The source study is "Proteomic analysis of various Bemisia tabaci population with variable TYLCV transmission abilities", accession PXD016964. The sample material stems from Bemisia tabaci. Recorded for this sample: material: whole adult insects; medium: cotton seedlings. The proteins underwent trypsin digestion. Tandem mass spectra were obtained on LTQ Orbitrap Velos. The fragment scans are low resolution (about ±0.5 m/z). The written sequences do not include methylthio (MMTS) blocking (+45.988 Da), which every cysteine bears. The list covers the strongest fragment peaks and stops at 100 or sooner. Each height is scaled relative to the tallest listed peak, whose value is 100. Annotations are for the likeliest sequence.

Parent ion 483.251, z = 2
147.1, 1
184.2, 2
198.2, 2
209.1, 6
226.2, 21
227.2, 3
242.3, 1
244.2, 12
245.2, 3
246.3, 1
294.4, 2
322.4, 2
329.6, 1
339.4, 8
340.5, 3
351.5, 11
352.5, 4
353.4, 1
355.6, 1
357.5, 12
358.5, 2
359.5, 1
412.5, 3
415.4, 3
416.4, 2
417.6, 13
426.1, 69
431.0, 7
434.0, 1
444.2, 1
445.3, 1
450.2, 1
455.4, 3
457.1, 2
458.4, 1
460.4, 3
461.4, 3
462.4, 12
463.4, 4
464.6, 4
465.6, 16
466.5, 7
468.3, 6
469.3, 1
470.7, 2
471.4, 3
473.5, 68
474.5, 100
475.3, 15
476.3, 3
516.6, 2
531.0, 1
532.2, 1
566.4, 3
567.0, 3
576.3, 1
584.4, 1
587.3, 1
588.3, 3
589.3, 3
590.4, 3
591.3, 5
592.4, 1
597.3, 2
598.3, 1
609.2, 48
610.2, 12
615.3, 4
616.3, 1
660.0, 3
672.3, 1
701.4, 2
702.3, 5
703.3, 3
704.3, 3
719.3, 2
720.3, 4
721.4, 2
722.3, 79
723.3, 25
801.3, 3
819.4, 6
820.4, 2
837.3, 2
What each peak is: precursor-H2O(2+) (474.5), y6 (722.3), y7(2+) (426.1), y5 (609.2), y6 isotope (723.3), b2-H2O (226.2), y5 isotope (610.2), b2 (244.2), b4-H2O (468.3), b7 (819.4), y5-H2O (591.3), b5 (615.3), b7-H2O (801.3), b7 isotope (820.4), y5-H2O isotope (592.4), b5 isotope (616.3)
Possible identities:
1. DKIEEGFK: 0.99
Modifications: none; Chemical formula: C43H68N10O15; Calculated monoisotopic mass: 964.4866 Da; Intensity explained: 57%; Bond coverage: 5 of 7; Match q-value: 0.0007; Organism: Bemisia tabaci; Precursor neutral mass: 964.487 Da; Order taken from the database: G6-F7